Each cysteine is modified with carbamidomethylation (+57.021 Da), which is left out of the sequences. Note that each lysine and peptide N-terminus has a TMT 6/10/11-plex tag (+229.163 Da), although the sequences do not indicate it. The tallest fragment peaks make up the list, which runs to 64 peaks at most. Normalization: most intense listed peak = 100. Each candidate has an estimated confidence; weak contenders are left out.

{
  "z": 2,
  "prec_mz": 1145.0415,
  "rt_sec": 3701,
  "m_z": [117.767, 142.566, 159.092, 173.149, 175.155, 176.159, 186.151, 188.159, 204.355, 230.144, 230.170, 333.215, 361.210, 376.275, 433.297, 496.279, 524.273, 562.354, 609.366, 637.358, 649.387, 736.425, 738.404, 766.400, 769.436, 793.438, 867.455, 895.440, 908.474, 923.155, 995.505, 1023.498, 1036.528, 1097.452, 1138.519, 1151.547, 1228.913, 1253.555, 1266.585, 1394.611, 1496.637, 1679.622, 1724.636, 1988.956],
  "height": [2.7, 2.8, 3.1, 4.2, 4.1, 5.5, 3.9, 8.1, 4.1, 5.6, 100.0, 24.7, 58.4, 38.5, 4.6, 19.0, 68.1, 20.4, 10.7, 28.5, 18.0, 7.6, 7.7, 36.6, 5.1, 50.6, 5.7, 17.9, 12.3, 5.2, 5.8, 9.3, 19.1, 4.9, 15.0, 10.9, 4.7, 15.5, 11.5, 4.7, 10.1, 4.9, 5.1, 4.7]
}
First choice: MYIEEQDDQDGSSWK
Match probability: 99%
Calculated monoisotopic mass: 2288.0673 Da
Backbone bonds with an ion: 14 of 14
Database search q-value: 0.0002
Observed mass: 2288.068 Da
Residues the ladder does not order: none
Matched peaks: 159.092 Imm-W, 230.170 tag ion, 333.215 a1, 361.210 b1, 376.275 y1, 496.279 a2, 524.273 b2, 562.354 y2, 609.366 a3, 637.358 b3, 649.387 y3, 736.425 y4, 738.404 a4, 766.400 b4, 793.438 y5, 895.440 b5, 908.474 y6, 995.505 a6, 1023.498 b6, 1036.528 y7, 1138.519 b7, 1151.547 y8, 1253.555 b8, 1266.585 y9, 1496.637 b10

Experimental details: Species listed for the study: Homo sapiens and Mus musculus. Sample conditions: method: TMT isobaric labelling, high pH reversed-phase fractionation, nanoLC-MS/MS DDA; fraction: fraction 10. Protein digestion was performed with trypsin. Precursors were fragmented using HCD.